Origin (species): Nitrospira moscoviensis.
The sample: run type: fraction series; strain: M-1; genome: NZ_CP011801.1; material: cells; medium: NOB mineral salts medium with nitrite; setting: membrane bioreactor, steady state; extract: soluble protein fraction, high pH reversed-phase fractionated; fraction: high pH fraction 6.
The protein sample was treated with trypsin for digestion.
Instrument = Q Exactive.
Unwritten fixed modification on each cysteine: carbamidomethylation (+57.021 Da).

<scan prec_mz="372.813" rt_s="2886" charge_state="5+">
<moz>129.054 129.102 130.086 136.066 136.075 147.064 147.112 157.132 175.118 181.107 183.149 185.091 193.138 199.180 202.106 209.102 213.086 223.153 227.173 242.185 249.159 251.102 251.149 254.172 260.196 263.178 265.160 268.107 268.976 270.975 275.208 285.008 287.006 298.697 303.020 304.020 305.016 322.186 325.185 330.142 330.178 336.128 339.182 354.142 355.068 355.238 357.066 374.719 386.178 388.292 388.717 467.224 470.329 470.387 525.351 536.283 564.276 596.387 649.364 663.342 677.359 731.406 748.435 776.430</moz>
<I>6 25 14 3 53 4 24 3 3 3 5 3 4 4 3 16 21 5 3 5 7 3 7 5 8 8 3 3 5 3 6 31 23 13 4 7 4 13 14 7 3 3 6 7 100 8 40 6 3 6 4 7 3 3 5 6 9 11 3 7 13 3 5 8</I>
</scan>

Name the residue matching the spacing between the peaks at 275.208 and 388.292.
The match is leucine or isoleucine (L/I): gap 113.084, residue mass 113.084.

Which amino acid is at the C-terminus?
Lysine, symbol K.

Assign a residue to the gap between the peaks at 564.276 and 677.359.
Observed difference: 113.083. Matching residue: leucine or isoleucine (L/I). Residue mass: 113.084.

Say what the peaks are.
- y1 +K, 147.112
- y2 +K, 275.208
- y3 +I, 388.292
- y4 +H, 525.351
- y4²⁺, 263.178
- y5 +A, 596.387
- y5²⁺, 298.697
- y6²⁺ +L, 355.238
- b4, 467.224
- b5 +P, 564.276
- b6 +I, 677.359
- b6²⁺, 339.182
- b7 +V, 776.430
- b7²⁺, 388.717
- y1-H2O, 129.102
- y1-NH3, 130.086
- b6-H2O²⁺, 330.178
- a5, 536.283
- a6, 649.364
- a7, 748.435
- int. LAH, 322.186
- int. SEH-H2O, 336.128
- int. SEH, 354.142
- immonium Y, 136.075

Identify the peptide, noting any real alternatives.
1. LSEHPIVPDYLAHIKK, very high

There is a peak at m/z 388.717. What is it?
The signal at m/z 388.717 corresponds to b7²⁺, namely the first 7 residues (LSEHPIV), charge 2+.